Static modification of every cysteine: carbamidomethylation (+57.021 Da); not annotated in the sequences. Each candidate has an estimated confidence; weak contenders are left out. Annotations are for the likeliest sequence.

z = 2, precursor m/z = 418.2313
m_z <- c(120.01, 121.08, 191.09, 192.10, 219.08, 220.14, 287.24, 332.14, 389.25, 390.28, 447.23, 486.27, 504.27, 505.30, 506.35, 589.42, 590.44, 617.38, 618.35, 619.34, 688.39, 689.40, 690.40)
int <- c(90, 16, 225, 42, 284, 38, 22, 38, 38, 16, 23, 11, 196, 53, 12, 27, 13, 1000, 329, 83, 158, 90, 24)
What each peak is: nothing assigned
Best match: not identified

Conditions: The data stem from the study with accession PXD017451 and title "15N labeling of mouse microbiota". The sample: organism: Mus musculus gut microbiota; material: stool; treatment: 15N-labelled diet; mixture: labelled sample plus unlabelled day 0 reference. Enzyme: trypsin. Instrument: LTQ Orbitrap Elite, CID. Expect fragment mass errors of up to 0.5 m/z.